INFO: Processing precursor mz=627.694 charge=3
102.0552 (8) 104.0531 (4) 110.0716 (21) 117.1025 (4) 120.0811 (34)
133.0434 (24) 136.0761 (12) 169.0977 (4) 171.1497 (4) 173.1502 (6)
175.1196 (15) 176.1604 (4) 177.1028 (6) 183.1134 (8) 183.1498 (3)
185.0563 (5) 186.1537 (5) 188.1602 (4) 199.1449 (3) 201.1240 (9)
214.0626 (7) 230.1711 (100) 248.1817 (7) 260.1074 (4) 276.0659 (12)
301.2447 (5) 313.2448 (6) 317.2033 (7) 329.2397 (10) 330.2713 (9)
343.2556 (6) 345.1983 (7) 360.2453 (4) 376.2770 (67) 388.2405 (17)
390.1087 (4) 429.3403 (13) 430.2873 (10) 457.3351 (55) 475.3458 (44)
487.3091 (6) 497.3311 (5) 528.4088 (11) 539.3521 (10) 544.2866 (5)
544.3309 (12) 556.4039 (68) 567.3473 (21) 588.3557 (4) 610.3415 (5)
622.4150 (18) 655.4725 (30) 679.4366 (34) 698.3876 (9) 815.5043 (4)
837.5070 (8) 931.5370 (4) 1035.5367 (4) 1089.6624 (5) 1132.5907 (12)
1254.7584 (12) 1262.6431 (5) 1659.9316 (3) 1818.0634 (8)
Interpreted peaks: 376.28 [y1 +K[TMT6plex]]; 475.35 [y2 +V]; 622.42 [y3 +F]; 679.44 [y4 +G]; 837.51 [y6 +GT]; 457.34 [b2 +K[TMT6plex]V]; 556.40 [b3 +V]; 655.47 [b4 +V]; 815.50 [b5 +C[Carbamidomethyl]]; 330.27 [a1]; 429.34 [a2]; 528.41 [a3]; 171.15 [int(VV-CO)]; 199.14 [int(VV)]; 260.11 [int(VC[Carbamidomethyl])]; 276.07 [int(C[Carbamidomethyl]D)]; 390.11 [int(C[Carbamidomethyl]DN)]; 120.08 [immonium F]; 133.04 [immonium C(cam)]; 230.17 [cleaved tag]
Ranking:
1. K[TMT6plex]VVVC[Carbamidomethyl]DNGTGFVK[TMT6plex]: 0.98
Intensity explained: 62%; Cleavages seen: 9 of 12; Source protein: Actin-related protein 2 (ACTR2, P61160); Protein positions: 7-19; Protein's organism: Homo sapiens; Residues the ladder does not order: K1-V2, D6-N7, G8-T9

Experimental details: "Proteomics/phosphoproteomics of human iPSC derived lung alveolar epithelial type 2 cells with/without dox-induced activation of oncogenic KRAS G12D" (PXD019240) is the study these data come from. The biological source of the sample is Homo sapiens. Sample conditions: strain: iPSC line with NKX2-1 GFP and SFTPC tdTomato reporters; material: iPSC-derived alveolar epithelial type 2 cells; genotype: doxycycline-inducible KRAS G12D in AAVS1; extract: whole proteome; tmt mix: doxycycline vs vehicle. Protease for the digest: trypsin. The data come from Q Exactive HF-X. Fragment m/z values are singly charged equivalents where a charge could be assigned, and as recorded otherwise.